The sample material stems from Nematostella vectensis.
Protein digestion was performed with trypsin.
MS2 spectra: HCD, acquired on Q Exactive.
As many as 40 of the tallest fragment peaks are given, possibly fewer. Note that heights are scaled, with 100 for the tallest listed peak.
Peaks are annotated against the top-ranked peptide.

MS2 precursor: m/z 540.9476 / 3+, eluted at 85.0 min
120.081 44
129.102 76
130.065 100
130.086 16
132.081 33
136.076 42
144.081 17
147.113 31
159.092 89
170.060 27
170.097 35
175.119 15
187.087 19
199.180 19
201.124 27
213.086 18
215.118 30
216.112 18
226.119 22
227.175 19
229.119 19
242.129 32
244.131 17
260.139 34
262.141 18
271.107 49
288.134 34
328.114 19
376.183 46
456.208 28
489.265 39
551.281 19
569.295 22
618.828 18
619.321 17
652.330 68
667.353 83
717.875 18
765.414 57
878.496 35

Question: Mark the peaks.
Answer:
147.113  y(1)
262.141  y(2)
376.183  y(3)
489.265  y(4)
652.330  y(5)
765.414  y(6)
878.496  y(7)
618.828  y(10)++
667.353  y(11)++
717.875  y(12)++
288.134  b(2)
129.102  y(1)-H2O
130.086  y(1)-NH3
244.131  y(2)-H2O
260.139  a(2)
199.180  internal LL-CO
213.086  internal PD
227.175  internal LL
328.114  internal PDD
456.208  internal PDDK
569.295  internal PDDKL
136.076  imm Y
159.092  imm W

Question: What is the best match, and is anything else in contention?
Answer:
* WTPDDKLLYINDK: high